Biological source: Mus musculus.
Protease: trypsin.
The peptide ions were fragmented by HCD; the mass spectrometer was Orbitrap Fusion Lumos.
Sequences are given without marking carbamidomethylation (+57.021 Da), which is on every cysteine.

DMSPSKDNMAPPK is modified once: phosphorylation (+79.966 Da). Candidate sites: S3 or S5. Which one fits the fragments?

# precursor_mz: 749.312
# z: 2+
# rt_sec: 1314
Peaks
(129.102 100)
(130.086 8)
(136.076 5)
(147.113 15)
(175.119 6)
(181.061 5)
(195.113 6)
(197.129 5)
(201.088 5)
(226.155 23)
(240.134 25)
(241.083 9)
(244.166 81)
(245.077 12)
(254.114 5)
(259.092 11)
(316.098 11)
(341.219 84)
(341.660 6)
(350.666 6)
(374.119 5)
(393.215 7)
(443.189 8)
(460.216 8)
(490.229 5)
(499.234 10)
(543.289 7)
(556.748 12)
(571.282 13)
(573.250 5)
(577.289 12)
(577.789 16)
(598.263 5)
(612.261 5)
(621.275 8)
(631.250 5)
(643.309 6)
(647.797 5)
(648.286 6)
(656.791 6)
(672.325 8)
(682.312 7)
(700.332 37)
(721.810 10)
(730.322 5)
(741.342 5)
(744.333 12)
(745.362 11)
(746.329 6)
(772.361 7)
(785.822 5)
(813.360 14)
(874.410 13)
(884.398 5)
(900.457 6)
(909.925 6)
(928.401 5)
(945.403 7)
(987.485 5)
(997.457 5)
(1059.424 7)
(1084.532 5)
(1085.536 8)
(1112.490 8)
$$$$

Position of the modification: S3. Written out: DMS(+79.97)PSKDNMAPPK. S3 fits y(9) at 987.485 and y(10) at 1084.532; the alternative, S5, fails to.

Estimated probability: 99%
What each peak is:
mz,ion
147.113,y(1)
244.166,y(2)
341.219,y(3)
543.289,y(5)
772.361,y(7)
900.457,y(8)
987.485,y(9)
1084.532,y(10)
129.102,y(1)-H2O
130.086,y(1)-NH3
226.155,y(2)-H2O
577.289,y(11)-H3PO4 2+
316.098,b(3)-H3PO4
1059.424,b(10)-H3PO4
700.332,precursor-H3PO4 2+
577.789,y(11)-H3PO4 2+ 13C